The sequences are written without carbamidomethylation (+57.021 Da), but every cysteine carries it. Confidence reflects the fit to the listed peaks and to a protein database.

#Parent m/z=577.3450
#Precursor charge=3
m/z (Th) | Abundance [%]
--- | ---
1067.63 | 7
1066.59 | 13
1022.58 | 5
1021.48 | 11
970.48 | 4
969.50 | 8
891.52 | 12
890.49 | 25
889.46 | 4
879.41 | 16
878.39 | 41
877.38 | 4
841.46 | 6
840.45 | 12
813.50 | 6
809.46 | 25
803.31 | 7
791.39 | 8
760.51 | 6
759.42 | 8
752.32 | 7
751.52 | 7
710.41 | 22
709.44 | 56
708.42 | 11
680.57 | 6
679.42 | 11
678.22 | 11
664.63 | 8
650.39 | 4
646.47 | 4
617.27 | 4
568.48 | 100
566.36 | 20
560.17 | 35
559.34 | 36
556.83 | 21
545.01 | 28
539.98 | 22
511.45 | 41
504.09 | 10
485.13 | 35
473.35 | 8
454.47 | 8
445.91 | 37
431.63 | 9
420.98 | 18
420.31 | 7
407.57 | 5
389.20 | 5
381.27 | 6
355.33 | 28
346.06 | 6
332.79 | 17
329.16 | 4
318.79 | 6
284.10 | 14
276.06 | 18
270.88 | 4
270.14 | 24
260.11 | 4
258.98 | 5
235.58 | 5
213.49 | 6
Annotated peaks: y6 at 709.44, y7 at 840.45, y7++ at 420.98, y8 at 969.50, y8++ at 485.13, y9 at 1066.59, y14++ at 809.46, y14+++ at 539.98, b5++ at 284.10, b6 at 664.63, b6++ at 332.79, b7++ at 381.27, b8 at 890.49, b8++ at 445.91, b9 at 1021.48, b9++ at 511.45, b6-H2O at 646.47, b3-H2O or y6++ at 355.33, y6 M+1 at 710.41, y7 M+1 at 841.46, b8 M+1 at 891.52, y8 M+1 at 970.48, b9 M+1 at 1022.58, y9 M+1 at 1067.63
First choice: LPR(+6)PPPPEMPESLK(+4)K(+4), almost certain, 99%
PTMs: a heavy SILAC label on R3, a SILAC label on K14 and a SILAC label on K15; Matched intensity: 45%; Backbone bonds with an ion: 6 of 14; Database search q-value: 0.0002; Protein match: Solute carrier family 25 member 3 (SLC25A3, Q00325); Species: Homo sapiens; Order not shown by the fragments: P2-P5, P10-K15

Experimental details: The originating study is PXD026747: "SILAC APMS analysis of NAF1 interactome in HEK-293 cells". This sample is of Homo sapiens origin. Sample details: strain: Flp-In T-REx 293; material: cells; time: 3 h induction. The digestion used trypsin. Which instrument? LTQ Orbitrap Elite. Low-resolution MS/MS; allow 0.5 m/z on fragment masses.